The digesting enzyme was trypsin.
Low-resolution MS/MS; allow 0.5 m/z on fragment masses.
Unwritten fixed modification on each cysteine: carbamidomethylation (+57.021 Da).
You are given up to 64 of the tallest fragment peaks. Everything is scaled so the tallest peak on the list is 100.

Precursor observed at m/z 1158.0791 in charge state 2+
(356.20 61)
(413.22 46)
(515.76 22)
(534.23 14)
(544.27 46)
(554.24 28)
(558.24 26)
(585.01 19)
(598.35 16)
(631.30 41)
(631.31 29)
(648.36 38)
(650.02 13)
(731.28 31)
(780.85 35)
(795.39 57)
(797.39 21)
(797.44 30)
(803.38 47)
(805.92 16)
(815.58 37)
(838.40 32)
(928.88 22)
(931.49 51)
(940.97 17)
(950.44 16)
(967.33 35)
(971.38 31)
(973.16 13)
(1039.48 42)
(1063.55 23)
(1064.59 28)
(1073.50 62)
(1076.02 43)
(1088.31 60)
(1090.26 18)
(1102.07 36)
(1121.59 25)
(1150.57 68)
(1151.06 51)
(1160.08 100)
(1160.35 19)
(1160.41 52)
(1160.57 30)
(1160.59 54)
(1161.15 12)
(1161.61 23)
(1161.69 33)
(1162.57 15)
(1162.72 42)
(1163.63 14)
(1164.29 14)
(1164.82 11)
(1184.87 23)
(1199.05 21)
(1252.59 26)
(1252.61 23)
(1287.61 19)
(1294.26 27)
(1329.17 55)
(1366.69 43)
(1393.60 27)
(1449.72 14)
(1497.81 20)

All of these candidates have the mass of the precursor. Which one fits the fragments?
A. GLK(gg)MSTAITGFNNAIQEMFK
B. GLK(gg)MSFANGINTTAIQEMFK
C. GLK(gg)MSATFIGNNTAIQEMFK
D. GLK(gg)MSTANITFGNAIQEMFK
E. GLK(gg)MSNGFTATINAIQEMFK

C, sequence GLK(gg)MSATFIGNNTAIQEMFK.

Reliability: 98%
Ions assigned: 413.22 b3; 544.27 b4; 554.24 y4; 598.35 y10²⁺; 631.30 b5; 795.39 y6; 803.38 b7; 950.44 b8; 967.33 y8; 1063.55 b9; 1073.50 y18²⁺; 1252.59 y11; 1449.72 b13